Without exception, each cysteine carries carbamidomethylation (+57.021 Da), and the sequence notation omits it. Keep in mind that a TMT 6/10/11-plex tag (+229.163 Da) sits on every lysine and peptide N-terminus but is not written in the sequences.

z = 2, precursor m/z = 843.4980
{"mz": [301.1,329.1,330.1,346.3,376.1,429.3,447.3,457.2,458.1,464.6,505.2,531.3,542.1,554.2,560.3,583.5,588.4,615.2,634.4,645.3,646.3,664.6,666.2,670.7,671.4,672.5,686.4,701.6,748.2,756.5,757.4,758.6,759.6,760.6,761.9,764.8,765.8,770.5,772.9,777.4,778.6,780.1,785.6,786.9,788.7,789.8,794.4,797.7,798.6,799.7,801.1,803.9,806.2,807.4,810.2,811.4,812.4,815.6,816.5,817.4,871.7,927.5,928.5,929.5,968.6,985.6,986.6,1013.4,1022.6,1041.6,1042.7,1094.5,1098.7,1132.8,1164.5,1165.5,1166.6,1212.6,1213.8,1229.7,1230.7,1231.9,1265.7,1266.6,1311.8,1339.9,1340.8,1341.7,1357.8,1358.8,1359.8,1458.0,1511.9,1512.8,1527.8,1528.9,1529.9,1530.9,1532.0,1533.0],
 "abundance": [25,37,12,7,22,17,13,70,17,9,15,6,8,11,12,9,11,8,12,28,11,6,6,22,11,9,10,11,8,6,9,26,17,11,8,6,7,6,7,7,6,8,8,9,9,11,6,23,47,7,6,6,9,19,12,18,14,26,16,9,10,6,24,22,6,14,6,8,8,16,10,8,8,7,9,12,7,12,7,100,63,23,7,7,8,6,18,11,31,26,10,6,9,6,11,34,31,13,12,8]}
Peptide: VQPFNLLGGGVLSR, firm
Molecular formula: C74[13C]4H129N20[15N]O20 | Theoretical neutral mass: 1684.9827 Da | Precursor mass error: -0.8 ppm | Explained intensity: 50% | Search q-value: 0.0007 | Protein's organism: Pelagomonas calceolata | Neutral mass: 1684.981 Da | Residues the ladder does not order: L12-S13
Marked peaks:
| m/z | ion |
|---|---|
| 1229.7 | y12+ |
| 457.2 | b2+ |
| 1230.7 | y12+ isotope |
| 798.6 | b5-NH3+ |
| 329.1 | b1+ |
| 1357.8 | y13+ |
| 645.3 | y7+ |
| 1358.8 | y13+ isotope |
| 758.6 | y8+ |
| 815.6 | b5+ |
| 301.1 | a1+ |
| 928.5 | b6+ |
| 458.1 | b2+ isotope |
| 429.3 | a2+ |
| 816.5 | b5+ isotope |
| 1041.6 | b7+ |
| 985.6 | y10+ |
| 1212.6 | b10+ |
| 588.4 | y6+ |
| 701.6 | b4+ |
| 554.2 | b3+ |
| 646.3 | y7+ isotope |
| 1042.7 | b7+ isotope |
| 871.7 | y9+ |
| 1511.9 | b13+ |
| 1098.7 | b8+ |
| 1311.8 | b11+ |
| 799.7 | b5-NH3+ isotope |
| 1132.8 | y11+ |
| 1512.8 | b13+ isotope |
| 986.6 | y10+ isotope |
| 531.3 | y5+ |
| 968.6 | y10-NH3+ |
| 1339.9 | y13-H2O+ |

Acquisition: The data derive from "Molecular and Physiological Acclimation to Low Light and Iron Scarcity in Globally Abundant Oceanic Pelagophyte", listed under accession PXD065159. Species: Pelagomonas calceolata. Digested with trypsin. Acquisition: CID on LTQ Orbitrap Velos. Fragment m/z values are accurate only to about 0.5.